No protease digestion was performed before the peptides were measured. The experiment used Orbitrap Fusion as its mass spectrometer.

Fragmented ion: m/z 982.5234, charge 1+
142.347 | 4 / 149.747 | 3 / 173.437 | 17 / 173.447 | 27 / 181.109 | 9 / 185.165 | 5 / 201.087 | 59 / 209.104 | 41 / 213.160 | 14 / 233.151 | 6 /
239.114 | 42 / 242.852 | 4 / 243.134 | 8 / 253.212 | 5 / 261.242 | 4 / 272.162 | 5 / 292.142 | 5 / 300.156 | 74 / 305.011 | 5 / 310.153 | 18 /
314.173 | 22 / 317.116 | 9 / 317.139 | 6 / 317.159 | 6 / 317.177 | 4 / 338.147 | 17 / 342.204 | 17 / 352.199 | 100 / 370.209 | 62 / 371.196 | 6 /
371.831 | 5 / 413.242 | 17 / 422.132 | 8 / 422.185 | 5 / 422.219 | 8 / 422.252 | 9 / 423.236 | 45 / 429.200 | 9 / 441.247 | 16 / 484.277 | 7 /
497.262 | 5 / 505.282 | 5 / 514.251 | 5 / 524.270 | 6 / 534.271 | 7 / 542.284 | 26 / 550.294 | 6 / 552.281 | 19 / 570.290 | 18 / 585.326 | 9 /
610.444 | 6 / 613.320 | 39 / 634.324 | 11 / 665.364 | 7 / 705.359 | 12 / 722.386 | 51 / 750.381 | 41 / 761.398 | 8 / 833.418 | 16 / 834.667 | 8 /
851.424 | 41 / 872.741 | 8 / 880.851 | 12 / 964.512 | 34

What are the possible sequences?
AEVLEAHTI
Confidence: high
Competing matches: none close

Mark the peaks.
181.109 int AH-CO, 185.165 int VL-CO, 201.087 b_2, 209.104 int AH, 213.160 int VL, 233.151 y_2, 239.114 int HT, 243.134 int LE, 272.162 a_3, 292.142 int AHT-H2O, 300.156 b_3, 310.153 int AHT, 314.173 int LEA, 338.147 int EAH, 342.204 int EVL, 352.199 y_3-H2O, 370.209 y_3, 413.242 b_4, 423.236 y_4-H2O, 441.247 y_4, 524.270 b_5-H2O, 542.284 b_5, 552.281 y_5-H2O, 570.290 y_5, 585.326 a_6, 613.320 b_6, 665.364 y_6-H2O, 722.386 a_7, 750.381 b_7, 833.418 b_8-H2O, 851.424 b_8, 964.512 precursor-H2O

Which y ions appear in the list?
y2, y3, y4 and y5.

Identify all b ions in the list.
b2, b3, b4, b5, b6, b7 and b8.

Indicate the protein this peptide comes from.
NFX1-type zinc finger-containing protein 1 (ZNFX1, Q9P2E3), residues 1009 to 1017.

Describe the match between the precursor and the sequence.
+3.1 ppm, based on a calculated m/z of 982.5204.